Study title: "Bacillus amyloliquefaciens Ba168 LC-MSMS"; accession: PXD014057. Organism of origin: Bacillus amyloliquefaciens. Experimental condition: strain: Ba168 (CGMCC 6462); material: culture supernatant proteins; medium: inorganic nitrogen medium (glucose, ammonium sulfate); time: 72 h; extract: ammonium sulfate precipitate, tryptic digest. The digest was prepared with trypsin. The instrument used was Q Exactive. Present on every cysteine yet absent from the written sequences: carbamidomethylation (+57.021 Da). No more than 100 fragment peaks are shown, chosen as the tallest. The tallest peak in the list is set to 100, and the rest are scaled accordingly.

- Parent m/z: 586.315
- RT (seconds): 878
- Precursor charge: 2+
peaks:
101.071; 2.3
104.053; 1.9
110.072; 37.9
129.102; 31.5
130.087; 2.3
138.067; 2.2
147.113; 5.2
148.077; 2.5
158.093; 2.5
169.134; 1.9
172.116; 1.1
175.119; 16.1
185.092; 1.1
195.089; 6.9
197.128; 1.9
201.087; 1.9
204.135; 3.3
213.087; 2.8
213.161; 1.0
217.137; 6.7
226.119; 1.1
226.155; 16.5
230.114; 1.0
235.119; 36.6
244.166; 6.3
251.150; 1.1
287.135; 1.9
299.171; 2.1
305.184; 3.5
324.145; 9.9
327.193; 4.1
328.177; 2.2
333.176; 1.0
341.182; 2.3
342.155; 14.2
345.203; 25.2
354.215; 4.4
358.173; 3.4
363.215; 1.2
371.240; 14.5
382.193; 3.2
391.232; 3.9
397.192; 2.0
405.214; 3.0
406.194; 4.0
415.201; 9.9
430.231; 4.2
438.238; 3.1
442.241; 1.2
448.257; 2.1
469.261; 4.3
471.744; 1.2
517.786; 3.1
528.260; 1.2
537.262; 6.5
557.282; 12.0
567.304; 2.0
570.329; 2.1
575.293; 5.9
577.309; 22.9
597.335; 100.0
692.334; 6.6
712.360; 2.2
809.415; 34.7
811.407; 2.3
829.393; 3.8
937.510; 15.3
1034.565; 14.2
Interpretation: HPKPDPEPVR, probability 99%
Theoretical neutral mass: 1170.6146 Da
Share of listed intensity explained: 69%
Cleavages seen: 7 of 9
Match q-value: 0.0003
From protein: Pyrophosphatase PpaX (ppaX, A0AAP7N8Q0)
Residues: 139-148
Protein's organism: Bacillus amyloliquefaciens
Observed mass: 1170.615 Da
Residues whose order the peaks leave open: P6-E7, P8-V9
Explained peaks:
m/z 110.072: imm H
m/z 158.093: y1-17
m/z 169.134: int PV-28
m/z 175.119: y1
m/z 185.092: int PD-28
m/z 197.128: int PV
m/z 213.087: int PD
m/z 226.155: int PK
m/z 235.119: b2
m/z 299.171: y5^2
m/z 341.182: int KPD
m/z 345.203: b3-18
m/z 354.215: y3-17
m/z 363.215: b3
m/z 371.240: y3
m/z 405.214: y7^2
m/z 438.238: int PKPD
m/z 469.261: y8^2
m/z 517.786: y9^2
m/z 557.282: b5-18
m/z 575.293: b5
m/z 577.309: parent-18^2
m/z 597.335: y5
m/z 712.360: y6
m/z 809.415: y7
m/z 937.510: y8
m/z 1034.565: y9